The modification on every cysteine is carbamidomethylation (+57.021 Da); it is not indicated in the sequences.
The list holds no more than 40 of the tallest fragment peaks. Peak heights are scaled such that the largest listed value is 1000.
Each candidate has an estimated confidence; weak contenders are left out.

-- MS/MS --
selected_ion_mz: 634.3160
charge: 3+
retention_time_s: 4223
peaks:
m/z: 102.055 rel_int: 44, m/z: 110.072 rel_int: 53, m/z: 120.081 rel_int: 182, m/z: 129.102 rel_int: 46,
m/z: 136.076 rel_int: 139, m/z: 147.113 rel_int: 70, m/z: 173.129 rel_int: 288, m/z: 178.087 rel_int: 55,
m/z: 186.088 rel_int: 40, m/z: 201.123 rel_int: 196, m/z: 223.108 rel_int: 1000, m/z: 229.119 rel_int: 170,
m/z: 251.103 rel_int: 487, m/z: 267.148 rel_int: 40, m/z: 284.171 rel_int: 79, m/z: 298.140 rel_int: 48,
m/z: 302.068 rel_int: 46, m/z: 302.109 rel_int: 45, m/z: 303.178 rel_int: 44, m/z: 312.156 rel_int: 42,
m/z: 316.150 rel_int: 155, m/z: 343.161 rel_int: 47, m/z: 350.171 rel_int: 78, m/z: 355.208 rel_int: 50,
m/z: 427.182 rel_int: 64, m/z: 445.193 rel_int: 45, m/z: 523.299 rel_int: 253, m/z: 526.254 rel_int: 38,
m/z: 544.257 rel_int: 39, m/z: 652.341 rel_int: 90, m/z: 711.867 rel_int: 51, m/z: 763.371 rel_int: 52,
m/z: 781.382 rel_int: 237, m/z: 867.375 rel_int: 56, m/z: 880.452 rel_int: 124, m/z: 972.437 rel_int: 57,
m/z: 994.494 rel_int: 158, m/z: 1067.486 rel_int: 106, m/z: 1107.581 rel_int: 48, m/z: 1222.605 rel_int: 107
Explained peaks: 147.113 y1 | 284.171 y2 | 355.208 y3 | 523.299 y5 | 652.341 y6 | 781.382 y7 | 880.452 y8 | 994.494 y9 | 1107.581 y10 | 1222.605 y11 | 711.867 y13 2+ | 251.103 b2 | 350.171 b3 | 129.102 y1-H2O | 267.148 y2-NH3 | 763.371 y7-H2O | 223.108 a2 | 173.129 int(SI-CO) | 201.123 int(SI) | 229.119 int(VE) | 298.140 int(EPA) | 316.150 int(VES) | 343.161 int(DLN) | 427.182 int(EEPA) | 445.193 int(ESID) | 102.055 imm(E) | 110.072 imm(H) | 136.076 imm(Y)
First choice: SYVESIDLNVEEPAAHK 0.99
Molecular formula: C83H129N21O30
Monoisotopic mass: 1899.9214 Da
Intensity explained: 85%
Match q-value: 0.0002
Residues whose order the peaks leave open: S1-Y2, S5-I6, P13-A14

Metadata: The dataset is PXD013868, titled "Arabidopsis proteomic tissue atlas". The sample is from Arabidopsis thaliana. Conditions of this sample: strain: Columbia-0; genotype: wild type. The protein sample was treated with trypsin for digestion. The spectra come from Q Exactive HF, and fragmentation was by HCD.